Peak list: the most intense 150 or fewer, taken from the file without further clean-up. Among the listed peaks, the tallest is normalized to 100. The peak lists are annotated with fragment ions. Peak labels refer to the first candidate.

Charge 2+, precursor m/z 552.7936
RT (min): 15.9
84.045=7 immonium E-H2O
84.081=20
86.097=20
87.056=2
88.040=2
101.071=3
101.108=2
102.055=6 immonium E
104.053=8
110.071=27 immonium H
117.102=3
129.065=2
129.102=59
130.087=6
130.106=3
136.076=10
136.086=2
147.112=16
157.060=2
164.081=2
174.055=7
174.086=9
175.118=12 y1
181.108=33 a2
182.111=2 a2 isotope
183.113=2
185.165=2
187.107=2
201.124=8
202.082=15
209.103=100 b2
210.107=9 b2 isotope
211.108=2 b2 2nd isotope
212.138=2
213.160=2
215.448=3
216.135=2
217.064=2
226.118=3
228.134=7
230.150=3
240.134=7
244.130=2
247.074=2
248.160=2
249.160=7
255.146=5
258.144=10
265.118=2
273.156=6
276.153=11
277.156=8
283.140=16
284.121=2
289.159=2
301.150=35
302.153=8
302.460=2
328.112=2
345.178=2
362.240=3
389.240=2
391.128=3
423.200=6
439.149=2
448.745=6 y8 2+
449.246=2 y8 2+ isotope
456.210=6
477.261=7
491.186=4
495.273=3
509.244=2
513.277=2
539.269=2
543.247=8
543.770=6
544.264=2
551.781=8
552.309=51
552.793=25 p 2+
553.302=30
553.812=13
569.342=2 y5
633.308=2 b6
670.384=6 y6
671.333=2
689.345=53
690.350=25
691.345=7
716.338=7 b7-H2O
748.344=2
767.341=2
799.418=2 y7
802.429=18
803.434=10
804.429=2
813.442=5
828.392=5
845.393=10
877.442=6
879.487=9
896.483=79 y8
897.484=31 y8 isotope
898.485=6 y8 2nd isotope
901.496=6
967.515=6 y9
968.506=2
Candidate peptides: {"HAPETPTPVR": "confident, 99%"}
Molecular formula: C48H77N15O15
Calculated monoisotopic mass: 1103.5724 Da
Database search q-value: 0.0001
Measured neutral mass: 1103.573 Da
Residues whose order the peaks leave open: T7-V9

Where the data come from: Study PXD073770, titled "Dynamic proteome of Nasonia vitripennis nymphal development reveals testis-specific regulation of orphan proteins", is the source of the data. The sample was sourced from Nasonia vitripennis. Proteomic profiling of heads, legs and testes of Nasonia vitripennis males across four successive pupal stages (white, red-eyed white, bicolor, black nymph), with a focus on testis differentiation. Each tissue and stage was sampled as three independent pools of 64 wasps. Protein digestion was performed with trypsin. The peptides were measured on Q Exactive HF.